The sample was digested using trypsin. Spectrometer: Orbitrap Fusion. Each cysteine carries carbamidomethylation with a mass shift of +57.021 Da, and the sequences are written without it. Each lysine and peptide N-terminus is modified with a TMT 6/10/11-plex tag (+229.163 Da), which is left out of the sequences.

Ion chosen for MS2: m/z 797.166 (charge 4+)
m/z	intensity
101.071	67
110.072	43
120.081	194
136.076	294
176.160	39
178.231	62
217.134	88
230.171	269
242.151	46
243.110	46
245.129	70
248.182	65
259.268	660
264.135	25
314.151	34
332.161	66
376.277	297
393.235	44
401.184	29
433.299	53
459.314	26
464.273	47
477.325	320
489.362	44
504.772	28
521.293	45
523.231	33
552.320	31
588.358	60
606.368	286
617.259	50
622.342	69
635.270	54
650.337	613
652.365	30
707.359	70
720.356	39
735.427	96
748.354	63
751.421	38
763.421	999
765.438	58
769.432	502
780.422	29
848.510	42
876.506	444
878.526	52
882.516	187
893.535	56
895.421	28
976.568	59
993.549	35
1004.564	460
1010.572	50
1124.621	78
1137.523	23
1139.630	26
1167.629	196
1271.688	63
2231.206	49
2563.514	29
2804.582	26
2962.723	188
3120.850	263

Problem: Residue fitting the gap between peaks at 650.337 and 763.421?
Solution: Subtraction gives 113.084, which matches the residue mass of leucine or isoleucine (L/I) (113.084).

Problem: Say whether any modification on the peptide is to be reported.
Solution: No, none.

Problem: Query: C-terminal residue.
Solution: That is lysine (K).

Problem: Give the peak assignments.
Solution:
376.277,y1
477.325,y2
606.368,y3
769.432,y4
882.516,y5
1010.572,y6
1124.621,y7
1271.688,y8
393.235,b1
464.273,b2
521.293,b3
650.337,b4
763.421,b5
876.506,b6
1004.564,b7
1167.629,b8
459.314,y2-H2O
588.358,y3-H2O
751.421,y4-H2O
993.549,y6-NH3
622.342,a4
735.427,a5
848.510,a6
976.568,a7
1139.630,a8
217.134,int(PF-CO)
242.151,int(IQ)
243.110,int(NQ)
245.129,int(PF)
314.151,int(PFS-H2O)
332.161,int(PFS)
635.270,int(PFSSSE)
101.071,imm. Q
120.081,imm. F
136.076,imm. Y
230.171,intact tag

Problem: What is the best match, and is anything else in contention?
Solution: YAGELIQYPFSSSELFNQLYETK, probability 99%

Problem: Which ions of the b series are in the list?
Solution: b1, b2, b3, b4, b5, b6, b7 and b8.